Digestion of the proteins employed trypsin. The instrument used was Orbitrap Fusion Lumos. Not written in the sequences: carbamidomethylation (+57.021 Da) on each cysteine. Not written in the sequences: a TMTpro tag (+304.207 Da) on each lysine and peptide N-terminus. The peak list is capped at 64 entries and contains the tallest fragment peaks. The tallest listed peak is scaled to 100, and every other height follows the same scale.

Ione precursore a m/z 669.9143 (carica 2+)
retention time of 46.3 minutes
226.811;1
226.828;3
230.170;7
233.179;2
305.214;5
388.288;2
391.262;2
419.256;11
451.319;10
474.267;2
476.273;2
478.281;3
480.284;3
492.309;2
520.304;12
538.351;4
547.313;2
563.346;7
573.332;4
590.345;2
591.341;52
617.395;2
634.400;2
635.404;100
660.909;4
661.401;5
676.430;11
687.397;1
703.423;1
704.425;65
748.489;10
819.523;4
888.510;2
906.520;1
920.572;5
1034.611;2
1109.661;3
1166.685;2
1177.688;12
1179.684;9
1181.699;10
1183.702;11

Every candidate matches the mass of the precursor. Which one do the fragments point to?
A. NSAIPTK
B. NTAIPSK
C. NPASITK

NTAIPSK, option B. For the b and y ions, the match counts are 4 for A, 11 for B and 4 for C.

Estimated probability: 99%
Assigned peaks: 305.214 tag ion | 391.262 a1 | 419.256 b1 | 451.319 y1 | 492.309 a2 | 520.304 b2 | 538.351 y2 | 563.346 a3 | 573.332 b3-H2O | 591.341 b3 | 617.395 y3-H2O | 635.404 y3 | 660.909 p-H2O++ | 661.401 p-NH3++ | 676.430 a4 | 687.397 b4-NH3 | 704.425 b4 | 748.489 y4 | 819.523 y5 | 888.510 b6 | 920.572 y6